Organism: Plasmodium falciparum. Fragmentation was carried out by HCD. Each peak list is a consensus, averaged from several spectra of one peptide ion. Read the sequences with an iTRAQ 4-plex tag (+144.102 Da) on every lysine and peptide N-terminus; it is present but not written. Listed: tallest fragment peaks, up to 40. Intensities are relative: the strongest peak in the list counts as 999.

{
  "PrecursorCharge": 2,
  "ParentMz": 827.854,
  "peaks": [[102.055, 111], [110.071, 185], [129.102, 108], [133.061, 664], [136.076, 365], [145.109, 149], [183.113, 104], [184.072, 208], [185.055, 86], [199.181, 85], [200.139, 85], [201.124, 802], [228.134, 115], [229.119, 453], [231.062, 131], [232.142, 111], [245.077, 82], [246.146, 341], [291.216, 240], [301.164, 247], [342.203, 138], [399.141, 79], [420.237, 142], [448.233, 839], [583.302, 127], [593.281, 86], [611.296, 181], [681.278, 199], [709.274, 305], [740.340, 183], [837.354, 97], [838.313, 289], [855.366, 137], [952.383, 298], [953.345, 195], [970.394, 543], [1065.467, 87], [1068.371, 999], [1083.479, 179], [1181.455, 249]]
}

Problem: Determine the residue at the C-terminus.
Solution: N, that is, asparagine.

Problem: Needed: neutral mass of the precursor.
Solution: In daltons, 1653.693, from (m/z − 1.00728) × 2.

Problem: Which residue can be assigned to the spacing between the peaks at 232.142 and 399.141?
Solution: The gap comes to 166.999. The residue that fits is serine (S) with phosphorylation, residue mass 166.998.

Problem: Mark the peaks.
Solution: 133.061: y1, 246.146: y2, 232.142: b1, 399.141: b2, 709.274: b4, 838.313: b5, 953.345: b6, 1068.371: b7, 1181.455: b8, 228.134: y2-H2O, 229.119: y2-NH3, 301.164: b2-H3PO4, 448.233: b3-H3PO4, 611.296: b4-H3PO4, 740.340: b5-H3PO4, 855.366: b6-H3PO4, 970.394: b7-H3PO4, 1083.479: b8-H3PO4, 681.278: a4, 231.062: int(DD), 245.077: int(ED), 342.203: int(DLL), 102.055: Imm-E, 136.076: Imm-Y, 145.109: intact tag

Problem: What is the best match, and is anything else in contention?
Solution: SS[+79.9663]FYEDDLLDIN
Probability: 98%

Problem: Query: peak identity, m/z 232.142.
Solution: mz=232.142; ion=b1; description=the first residue (S), charge 1+

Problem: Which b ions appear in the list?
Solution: b1, b2, b4, b5, b6, b7 and b8.

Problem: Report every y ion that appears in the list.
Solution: y1 and y2.